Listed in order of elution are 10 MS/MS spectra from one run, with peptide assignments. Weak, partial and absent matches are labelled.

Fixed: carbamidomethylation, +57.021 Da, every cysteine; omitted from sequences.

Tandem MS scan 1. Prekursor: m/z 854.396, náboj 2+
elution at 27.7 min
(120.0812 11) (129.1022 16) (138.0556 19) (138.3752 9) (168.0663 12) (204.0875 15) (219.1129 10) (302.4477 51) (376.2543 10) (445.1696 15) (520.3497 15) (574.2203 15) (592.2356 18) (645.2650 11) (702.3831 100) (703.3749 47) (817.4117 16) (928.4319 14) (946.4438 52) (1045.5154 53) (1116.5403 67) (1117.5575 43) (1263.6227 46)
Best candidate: GDSGGAFAVQ(+0.98)DPNDKTK
ID confidence: strong
Modified residues: deamidation on Q10
Share of listed intensity explained: 68%
Cleavages seen: 7 of 16
Precursor neutral mass: 1706.777 Da
Fragment annotation:
120.0812,immonium F
129.1022,y1-H2O
219.1129,internal-AF
376.2543,y3
445.1696,b6
574.2203,b7-H2O
592.2356,b7
645.2650,b8-H2O
702.3831,y6
817.4117,y7
928.4319,y8-H2O
946.4438,y8
1045.5154,y9
1116.5403,y10
1263.6227,y11

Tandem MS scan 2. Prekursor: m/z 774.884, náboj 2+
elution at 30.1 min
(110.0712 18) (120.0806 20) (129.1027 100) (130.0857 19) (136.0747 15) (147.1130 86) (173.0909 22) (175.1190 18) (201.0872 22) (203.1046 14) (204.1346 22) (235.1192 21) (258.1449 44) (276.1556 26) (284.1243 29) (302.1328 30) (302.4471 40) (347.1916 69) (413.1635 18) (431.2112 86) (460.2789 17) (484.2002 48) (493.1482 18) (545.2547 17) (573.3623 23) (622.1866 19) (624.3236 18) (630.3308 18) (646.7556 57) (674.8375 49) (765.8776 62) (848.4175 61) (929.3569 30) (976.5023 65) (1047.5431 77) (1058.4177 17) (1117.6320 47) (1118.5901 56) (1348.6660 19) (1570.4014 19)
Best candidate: EATEAAKCN(+0.98)LLAEK
ID confidence: very strong
Modified residues: deamidation on N9
Share of listed intensity explained: 67%
Cleavages seen: 11 of 13
Precursor neutral mass: 1547.753 Da
Fragment annotation:
129.1027,y1-H2O
130.0857,y1-NH3
147.1130,y1
173.0909,a2
201.0872,b2
258.1449,y2-H2O
276.1556,y2
284.1243,b3-H2O
302.1328,b3
347.1916,y3
413.1635,b4-H2O
460.2789,y4
484.2002,b5-H2O
545.2547,b10 2+
573.3623,y5
624.3236,y11 2+
674.8375,y12 2+
765.8776,precursor-H2O 2+
848.4175,y7
976.5023,y8
1047.5431,y9
1118.5901,y10
1348.6660,y12

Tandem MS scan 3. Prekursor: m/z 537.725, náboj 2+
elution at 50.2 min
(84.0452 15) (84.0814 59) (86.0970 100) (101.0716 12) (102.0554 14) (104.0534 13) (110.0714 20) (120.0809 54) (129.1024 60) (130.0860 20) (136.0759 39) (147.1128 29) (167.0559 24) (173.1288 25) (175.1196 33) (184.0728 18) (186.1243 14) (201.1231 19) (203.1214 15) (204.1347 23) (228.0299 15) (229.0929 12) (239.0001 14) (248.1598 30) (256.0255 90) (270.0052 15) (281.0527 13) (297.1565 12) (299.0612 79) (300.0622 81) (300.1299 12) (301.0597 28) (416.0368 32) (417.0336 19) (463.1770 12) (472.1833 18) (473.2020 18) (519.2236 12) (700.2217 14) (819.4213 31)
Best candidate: NNALDFVTK, carrying an iron(III) ion in place of three protons (+52.911 Da) at an undetermined site
ID confidence: weak
Precursor neutral mass: 1073.435 Da
Fragment annotation:
84.0814,immonium K-NH3
86.0970,immonium L/I
120.0809,immonium F
129.1024,y1-H2O
130.0860,y1-NH3
147.1128,y1
229.0929,b2
248.1598,y2
300.1299,b3
472.1833,y8-NH3 2+

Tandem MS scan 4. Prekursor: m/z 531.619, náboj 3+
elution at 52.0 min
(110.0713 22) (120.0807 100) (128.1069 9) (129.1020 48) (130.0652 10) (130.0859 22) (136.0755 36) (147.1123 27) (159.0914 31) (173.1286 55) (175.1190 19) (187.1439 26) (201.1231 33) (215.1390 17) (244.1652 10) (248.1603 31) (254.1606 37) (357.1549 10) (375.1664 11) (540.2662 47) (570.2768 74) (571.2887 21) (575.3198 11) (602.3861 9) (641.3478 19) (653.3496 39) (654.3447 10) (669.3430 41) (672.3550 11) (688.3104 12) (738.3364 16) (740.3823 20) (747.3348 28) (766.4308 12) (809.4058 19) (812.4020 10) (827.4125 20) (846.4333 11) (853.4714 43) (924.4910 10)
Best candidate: RPW(+15.99)NVASLIYETK
ID confidence: moderate
Precursor neutral mass: 1591.835 Da
Fragment annotation:
129.1020,y1-H2O
130.0859,y1-NH3
136.0755,immonium Y
147.1123,y1
159.0914,immonium W
173.1286,internal-SL-CO
201.1231,internal-SL
248.1603,y2
254.1606,b2
540.2662,y4
570.2768,b4
641.3478,a5
653.3496,y5
669.3430,b5
740.3823,b6
766.4308,y6
809.4058,b7-H2O
827.4125,b7
853.4714,y7
924.4910,y8

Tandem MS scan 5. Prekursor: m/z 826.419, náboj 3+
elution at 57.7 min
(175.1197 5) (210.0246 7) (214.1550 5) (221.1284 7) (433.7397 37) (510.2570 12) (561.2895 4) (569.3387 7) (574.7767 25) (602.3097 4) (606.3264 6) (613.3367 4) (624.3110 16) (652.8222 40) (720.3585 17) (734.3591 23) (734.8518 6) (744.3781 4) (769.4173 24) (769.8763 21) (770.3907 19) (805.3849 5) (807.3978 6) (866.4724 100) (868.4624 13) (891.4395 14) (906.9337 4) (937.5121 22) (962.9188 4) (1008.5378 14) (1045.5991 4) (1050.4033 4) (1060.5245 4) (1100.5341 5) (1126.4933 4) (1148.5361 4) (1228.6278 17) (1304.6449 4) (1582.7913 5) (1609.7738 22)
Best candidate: no reliable match
Precursor neutral mass: 2476.235 Da

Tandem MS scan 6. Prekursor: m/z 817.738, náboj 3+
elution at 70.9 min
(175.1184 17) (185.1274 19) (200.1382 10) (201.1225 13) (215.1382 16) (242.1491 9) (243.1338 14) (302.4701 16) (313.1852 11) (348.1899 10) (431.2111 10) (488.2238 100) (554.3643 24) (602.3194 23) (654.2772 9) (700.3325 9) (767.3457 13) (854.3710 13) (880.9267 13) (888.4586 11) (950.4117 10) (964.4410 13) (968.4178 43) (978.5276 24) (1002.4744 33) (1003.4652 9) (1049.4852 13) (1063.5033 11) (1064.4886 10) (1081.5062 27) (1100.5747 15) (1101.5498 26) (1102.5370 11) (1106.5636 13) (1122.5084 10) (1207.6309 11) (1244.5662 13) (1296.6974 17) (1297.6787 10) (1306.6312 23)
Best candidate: AALGKLPQQANDYLNSFNW(+15.99)ER
ID confidence: very weak
Precursor neutral mass: 2450.192 Da
Fragment annotation:
175.1184,y1
185.1274,internal-AL
242.1491,internal-ALG
313.1852,b4
488.2238,y3-H2O
554.3643,b6
654.2772,internal-PQQAND
767.3457,y5
854.3710,y6
950.4117,y7-H2O
968.4178,y7
1081.5062,y8
1207.6309,b12
1244.5662,y9

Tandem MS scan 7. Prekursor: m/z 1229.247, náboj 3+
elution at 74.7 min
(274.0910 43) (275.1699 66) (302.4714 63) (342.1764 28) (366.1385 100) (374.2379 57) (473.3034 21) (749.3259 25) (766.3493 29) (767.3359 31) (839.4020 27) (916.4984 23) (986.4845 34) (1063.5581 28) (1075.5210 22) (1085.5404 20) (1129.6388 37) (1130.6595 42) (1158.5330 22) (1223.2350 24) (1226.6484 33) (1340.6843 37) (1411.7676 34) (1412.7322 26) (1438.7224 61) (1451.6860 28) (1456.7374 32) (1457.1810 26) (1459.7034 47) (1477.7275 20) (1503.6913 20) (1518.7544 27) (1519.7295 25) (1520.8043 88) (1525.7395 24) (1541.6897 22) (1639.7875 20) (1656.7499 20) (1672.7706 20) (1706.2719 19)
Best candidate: NVQFNYPHTSVTDVTQ(+0.98)N(+0.98)NFHNYFGGSEIVVAGK
ID confidence: very weak
Competing matches: NVQFNYPHTSVTDVTQ(+0.98)NN(+0.98)FHNYFGGSEIVVAGK, very weak; NVQFNYPHTSVTDVTQN(+0.98)N(+0.98)FHNYFGGSEIVVAGK, very weak
Precursor neutral mass: 3684.719 Da
Fragment annotation (best match):
275.1699,y3
342.1764,b3
374.2379,y4
473.3034,y5
749.3259,b6-NH3
766.3493,b6
916.4984,y10
1063.5581,y11
1223.2350,precursor-H2O 3+
1226.6484,y12
1340.6843,y13
1451.6860,y27-H2O 2+
1477.7275,y14
1503.6913,b13
1541.6897,b27-H2O 2+
1656.7499,b29 2+
1672.7706,y30 2+
1706.2719,b30 2+

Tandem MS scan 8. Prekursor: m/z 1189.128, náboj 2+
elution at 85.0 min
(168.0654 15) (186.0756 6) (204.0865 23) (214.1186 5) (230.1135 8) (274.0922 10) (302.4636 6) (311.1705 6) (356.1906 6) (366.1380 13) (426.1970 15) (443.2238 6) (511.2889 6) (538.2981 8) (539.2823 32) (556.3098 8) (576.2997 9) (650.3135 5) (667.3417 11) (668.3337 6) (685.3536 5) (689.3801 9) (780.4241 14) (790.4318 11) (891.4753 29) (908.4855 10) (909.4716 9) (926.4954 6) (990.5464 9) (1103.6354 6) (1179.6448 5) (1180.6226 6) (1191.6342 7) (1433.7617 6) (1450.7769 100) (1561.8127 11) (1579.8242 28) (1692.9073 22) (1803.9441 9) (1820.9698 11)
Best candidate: QTVNLQLQ(+0.98)PYSLVTTLNSDLK via the M+1 peak
ID confidence: strong
Competing matches: QTVNLQ(+0.98)LQ(+0.98)PYSLVTTLNSDLK, very weak
Modified residues: deamidation on Q8
Share of listed intensity explained: 78%
Cleavages seen: 12 of 20
Precursor neutral mass: 2376.241 Da (M+1 peak)
Fragment annotation (best match):
214.1186,internal-VN
230.1135,b2
311.1705,b3-H2O
356.1906,internal-NLQ
426.1970,b4-NH3
443.2238,b4
538.2981,b5-H2O
539.2823,b5-NH3
556.3098,b5
576.2997,y5
667.3417,b6-NH3
689.3801,y6
780.4241,b7-NH3
790.4318,y7
891.4753,y8
908.4855,b8-H2O
909.4716,b8-NH3
926.4954,b8
990.5464,y9
1103.6354,y10
1433.7617,y13-NH3
1450.7769,y13
1561.8127,y14-H2O
1579.8242,y14
1692.9073,y15
1803.9441,y16-NH3
1820.9698,y16

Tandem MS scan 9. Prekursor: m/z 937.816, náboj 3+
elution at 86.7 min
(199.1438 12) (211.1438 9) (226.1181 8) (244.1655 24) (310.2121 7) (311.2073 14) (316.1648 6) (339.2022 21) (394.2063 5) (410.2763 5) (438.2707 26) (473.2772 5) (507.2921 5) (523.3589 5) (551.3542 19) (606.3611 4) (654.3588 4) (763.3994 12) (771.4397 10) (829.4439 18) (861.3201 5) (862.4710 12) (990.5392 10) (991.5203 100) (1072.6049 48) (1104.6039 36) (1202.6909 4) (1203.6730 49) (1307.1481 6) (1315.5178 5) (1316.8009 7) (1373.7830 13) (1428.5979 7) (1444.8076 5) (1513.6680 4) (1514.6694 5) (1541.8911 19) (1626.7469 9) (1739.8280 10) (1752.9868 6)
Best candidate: VVSMDENFHPLN(+0.98)ELIPLVYIQDPK
ID confidence: moderate
Competing matches: VVSMDEN(+0.98)FHPLNELIPLVYIQDPK, very weak
Precursor neutral mass: 2810.426 Da
Fragment annotation (best match):
199.1438,b2
244.1655,y2
310.2121,internal-PLV
473.2772,internal-PLVY
763.3994,y6
862.4710,y7
1072.6049,y9
1307.1481,y22 2+
1513.6680,b13
1514.6694,b13 M+1
1626.7469,b14
1739.8280,b15
1752.9868,y15

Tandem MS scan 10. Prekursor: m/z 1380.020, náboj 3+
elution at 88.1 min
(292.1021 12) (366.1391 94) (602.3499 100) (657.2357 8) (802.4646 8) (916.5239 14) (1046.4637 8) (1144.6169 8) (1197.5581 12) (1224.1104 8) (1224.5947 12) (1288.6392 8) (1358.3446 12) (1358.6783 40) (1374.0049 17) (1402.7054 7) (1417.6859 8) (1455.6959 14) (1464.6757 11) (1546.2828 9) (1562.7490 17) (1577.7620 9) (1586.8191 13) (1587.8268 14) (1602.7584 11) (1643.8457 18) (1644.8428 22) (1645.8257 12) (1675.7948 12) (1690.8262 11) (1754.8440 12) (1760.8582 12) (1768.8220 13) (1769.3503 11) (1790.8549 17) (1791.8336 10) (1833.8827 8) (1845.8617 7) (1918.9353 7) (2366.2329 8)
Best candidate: NNNEKDM(+15.99)ALTAFVLISLQEAKDICEEQVN(+0.98)SLPGSITK via the M+1 peak
ID confidence: moderate
Precursor neutral mass: 4137.038 Da (M+1 peak)
Fragment annotation:
602.3499,y6
802.4646,y8
1046.4637,b9
1144.6169,y11
1224.1104,y22 2+
1358.3446,precursor-CH4SO 3+
1358.6783,precursor-CH4SO 3+ M+1
1374.0049,precursor-NH3 3+
1402.7054,y13
1464.6757,b13
1546.2828,y28 2+
1562.7490,y14
1577.7620,b14
1675.7948,y15
1690.8262,b15
1760.8582,b16-NH3
1790.8549,y16
1918.9353,y17

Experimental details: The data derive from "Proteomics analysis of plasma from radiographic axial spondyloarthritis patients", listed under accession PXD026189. Species of origin: Homo sapiens. Plasma depleted of six abundant proteins (Hu6 affinity cartridge), short SDS-PAGE migration, single band excised, trypsin digestion, label-free LC-MS/MS on Q Exactive HF. Experimental condition: material: depleted plasma; time: baseline; treatment: none (pre-treatment); clinical group: axial spondyloarthritis, non-responder. Proteins were subjected to digestion with trypsin. MS/MS acquired on Q Exactive HF.